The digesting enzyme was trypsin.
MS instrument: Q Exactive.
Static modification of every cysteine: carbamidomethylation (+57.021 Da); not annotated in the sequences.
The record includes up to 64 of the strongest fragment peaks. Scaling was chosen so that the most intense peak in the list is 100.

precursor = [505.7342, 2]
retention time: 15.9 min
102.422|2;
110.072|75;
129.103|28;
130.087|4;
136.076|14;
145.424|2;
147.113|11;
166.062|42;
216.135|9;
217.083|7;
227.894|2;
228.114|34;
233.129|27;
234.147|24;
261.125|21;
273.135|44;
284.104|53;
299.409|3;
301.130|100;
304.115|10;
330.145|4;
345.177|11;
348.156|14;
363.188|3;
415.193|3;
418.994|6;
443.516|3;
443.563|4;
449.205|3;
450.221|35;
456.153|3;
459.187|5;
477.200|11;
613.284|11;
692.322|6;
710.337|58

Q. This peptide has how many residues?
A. Residues: 8.

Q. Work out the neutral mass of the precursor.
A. Mass (neutral) 1009.454 Da, computed as (m/z − 1.00728) × 2.

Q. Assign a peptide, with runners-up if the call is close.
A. YHPYSESK, 99%

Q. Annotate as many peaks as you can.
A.
b2	301.130
immonium H	110.072
y6	710.337
a2	273.135
y4	450.221
y1-H2O	129.103
PY-CO internal	233.129
y2	234.147
PY internal	261.125
immonium Y	136.076
PYS internal	348.156
y3-H2O	345.177
PYSE internal	477.200
y1	147.113
y5	613.284
SES internal	304.115
y2-H2O	216.135
SE internal	217.083
y6-H2O	692.322
PYS-H2O internal	330.145
y1-NH3	130.087
y3	363.188
y7-H2O²⁺	415.193

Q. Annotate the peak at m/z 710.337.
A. The peak at m/z 710.337 comes from y6, that is, the last 6 residues (PYSESK), charge 1+.

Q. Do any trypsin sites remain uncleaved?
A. Count: 0.

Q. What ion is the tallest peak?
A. The ion at m/z 301.130 is b2, corresponding to the first 2 residues (YH), charge 1+.